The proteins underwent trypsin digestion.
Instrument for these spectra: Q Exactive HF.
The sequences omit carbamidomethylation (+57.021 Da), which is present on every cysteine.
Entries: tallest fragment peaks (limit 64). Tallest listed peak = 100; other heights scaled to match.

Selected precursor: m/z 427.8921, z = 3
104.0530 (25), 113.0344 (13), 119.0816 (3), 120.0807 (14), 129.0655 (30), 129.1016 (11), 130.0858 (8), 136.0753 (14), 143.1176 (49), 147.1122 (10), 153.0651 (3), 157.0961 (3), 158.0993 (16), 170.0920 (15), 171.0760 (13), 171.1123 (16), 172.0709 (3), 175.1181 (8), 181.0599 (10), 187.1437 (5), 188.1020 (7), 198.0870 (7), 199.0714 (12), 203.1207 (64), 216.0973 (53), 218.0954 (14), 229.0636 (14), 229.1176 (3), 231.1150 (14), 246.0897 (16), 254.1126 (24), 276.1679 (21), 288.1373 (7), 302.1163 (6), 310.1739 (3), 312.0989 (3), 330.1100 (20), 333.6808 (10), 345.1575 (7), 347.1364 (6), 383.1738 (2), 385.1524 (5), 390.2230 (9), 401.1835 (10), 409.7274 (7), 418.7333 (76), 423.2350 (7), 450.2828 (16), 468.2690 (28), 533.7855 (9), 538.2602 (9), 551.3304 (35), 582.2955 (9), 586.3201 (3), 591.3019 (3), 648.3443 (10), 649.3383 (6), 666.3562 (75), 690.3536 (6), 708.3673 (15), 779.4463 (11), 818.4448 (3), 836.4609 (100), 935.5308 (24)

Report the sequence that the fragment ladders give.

The precursor is at m/z 427.8921, its charge is 3+, and its neutral mass is 1280.654 Da.

y ladder, starting at 19.018 for water plus a proton, read from the C-terminus:
y1 147.1122: +128.0944 = K
y3 450.2828: +303.1706 = a gap (could be F + R, in either order)
y4 551.3304: +101.0476 = T
y5 666.3562: +115.0258 = D
y6 779.4463: +113.0901 = L/I
y7 836.4609: +57.0146 = G
y8 935.5308: +99.0699 = V
From: last y ion; to: whole peptide (MH+); difference: 346.13 = a stretch that the mass alone does not identify

b series, N-terminal residue first, counted from a proton (1.007):
b2 216.0973: +215.0900 = a gap (could be N + T, or Q + S, in either order)
b3 347.1364: +131.0391 = M

So far the sequence reads (215.0900 Da)MVGLDT(303.1706 Da)K, with masses in place of the unread parts. Each L may be isoleucine.

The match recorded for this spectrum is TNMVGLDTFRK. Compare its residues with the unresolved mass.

215.0900 Da is TN, whose residues add up to 215.091.
303.1706 Da is FR, whose residues add up to 303.170.
Total: 1280.655 Da calculated, 1280.654 Da from the precursor.

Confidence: 0.99
Interpreted peaks: 147.1122 y1+ | 450.2828 y3+ | 551.3304 y4+ | 276.1679 y4++ | 666.3562 y5+ | 333.6808 y5++ | 779.4463 y6+ | 390.2230 y6++ | 836.4609 y7+ | 418.7333 y7++ | 935.5308 y8+ | 468.2690 y8++ | 533.7855 y9++ | 216.0973 b2+ | 347.1364 b3+ | 129.1016 y1-H2O+ | 130.0858 y1-NH3+ | 648.3443 y5-H2O+ | 818.4448 y7-H2O+ | 409.7274 y7-H2O++ | 582.2955 y10-NH3++ | 198.0870 b2-H2O+ | 199.0714 b2-NH3+ | 330.1100 b3-NH3+ | 188.1020 a2+ | 143.1176 internal GL-CO | 157.0961 internal VG | 171.1123 internal GL | 203.1207 internal MV-CO | 218.0954 internal NM-CO | 229.1176 internal LD | 231.1150 internal MV | 246.0897 internal NM | 288.1373 internal MVG | 345.1575 internal NMV | 104.0530 imm M | 120.0807 imm F